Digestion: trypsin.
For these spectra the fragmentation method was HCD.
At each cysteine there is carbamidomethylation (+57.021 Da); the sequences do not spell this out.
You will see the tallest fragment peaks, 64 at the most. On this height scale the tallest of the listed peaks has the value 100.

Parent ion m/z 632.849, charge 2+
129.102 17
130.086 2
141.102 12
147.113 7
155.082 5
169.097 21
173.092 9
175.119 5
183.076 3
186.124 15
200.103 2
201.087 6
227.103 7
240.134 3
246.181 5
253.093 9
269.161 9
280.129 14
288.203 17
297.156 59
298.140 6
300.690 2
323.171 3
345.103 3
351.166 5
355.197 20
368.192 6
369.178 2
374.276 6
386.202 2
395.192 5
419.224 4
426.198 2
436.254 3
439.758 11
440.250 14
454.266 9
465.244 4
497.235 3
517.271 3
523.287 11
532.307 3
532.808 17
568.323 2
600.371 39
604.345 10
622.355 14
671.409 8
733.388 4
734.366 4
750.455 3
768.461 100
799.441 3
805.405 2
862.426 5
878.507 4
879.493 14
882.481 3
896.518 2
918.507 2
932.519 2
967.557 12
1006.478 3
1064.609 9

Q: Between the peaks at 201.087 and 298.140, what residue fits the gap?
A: A difference of 97.053 is observed; it matches proline (P), residue mass 97.053.

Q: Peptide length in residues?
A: The peptide has 12 residues.

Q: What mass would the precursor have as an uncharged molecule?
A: Computed: 1263.683 Da. Method: (m/z − 1.00728) × 2.

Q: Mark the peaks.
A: [(129.102, "y1-H2O+"), (130.086, "y1-NH3+"), (141.102, "int. AP-CO"), (147.113, "y1+"), (169.097, "int. AP"), (173.092, "a2+"), (183.076, "b2-H2O+"), (200.103, "int. AQ"), (201.087, "b2+"), (227.103, "int. PE"), (240.134, "int. APA"), (246.181, "y2+"), (280.129, "b3-H2O+"), (297.156, "int. PAQ"), (298.140, "b3+"), (351.166, "b4-H2O+"), (355.197, "int. PEK"), (368.192, "int. APAQ"), (369.178, "b4+"), (374.276, "y3+"), (395.192, "int. PAPE"), (439.758, "y8-H2O++"), (440.250, "y8-NH3++"), (454.266, "int. PEKV"), (465.244, "int. PAQPA"), (497.235, "b5+"), (523.287, "int. PAPEK"), (532.808, "y10++"), (568.323, "y11++"), (600.371, "y5+"), (622.355, "int. PAPEKV"), (671.409, "y6+"), (750.455, "y7-H2O+"), (768.461, "y7+"), (878.507, "y8-H2O+"), (879.493, "y8-NH3+"), (896.518, "y8+"), (967.557, "y9+"), (1064.609, "y10+")]

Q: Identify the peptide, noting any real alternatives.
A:
#1 EAPAQPAPEKVK, probability 0.99
Probably co-isolated: GGGSGSGASDLGAGSK/2 at m/z 632.79, with y5+ 419.224, y6+ 532.307, y8+ 734.366, y9+ 805.405, y10+ 862.426, y12+ 1006.478